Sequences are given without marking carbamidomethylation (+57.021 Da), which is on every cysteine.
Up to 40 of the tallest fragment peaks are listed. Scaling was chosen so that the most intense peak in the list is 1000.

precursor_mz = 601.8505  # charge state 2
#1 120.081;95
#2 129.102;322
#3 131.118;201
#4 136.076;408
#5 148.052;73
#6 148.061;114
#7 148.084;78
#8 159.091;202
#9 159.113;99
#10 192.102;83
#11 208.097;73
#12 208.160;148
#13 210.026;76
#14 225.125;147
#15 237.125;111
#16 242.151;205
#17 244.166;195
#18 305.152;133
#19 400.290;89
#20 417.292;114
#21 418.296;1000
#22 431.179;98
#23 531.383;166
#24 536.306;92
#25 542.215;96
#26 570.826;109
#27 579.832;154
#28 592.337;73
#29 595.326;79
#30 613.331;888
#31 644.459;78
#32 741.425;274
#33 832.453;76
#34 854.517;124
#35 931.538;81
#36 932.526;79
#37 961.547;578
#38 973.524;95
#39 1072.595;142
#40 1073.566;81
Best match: LQSDDILPLGK(+4) 99%
Elemental formula: C53H87[2H]4N13O18; Calculated monoisotopic mass: 1201.6856 Da; Backbone bonds with an ion: 5 of 10; Protein match: ATP-dependent RNA helicase DHX30 (DHX30, Q7L2E3); Protein positions: 378-388; Measured neutral mass: 1201.686 Da
Fragment matches: y2 +GK(+4) at 208.160; y4 +PL at 418.296; y5 +L at 531.383; y6 +I at 644.459; y9 +SDD at 961.547; b2 +LQ at 242.151; y10-NH3 at 1072.595; y10-H2O++ at 536.306; b2-NH3 at 225.125; b5-NH3 at 542.215; int. SDDI at 431.179

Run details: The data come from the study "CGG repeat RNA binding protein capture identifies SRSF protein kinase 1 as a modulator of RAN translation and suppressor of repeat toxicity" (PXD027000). The sample was prepared from Homo sapiens. Experimental condition: strain: HEK293T; material: cells; extract: FLAG pull-down of PP7-tagged RNA. The peptides result from digestion with trypsin. Instrument: Orbitrap Fusion; fragmentation: HCD.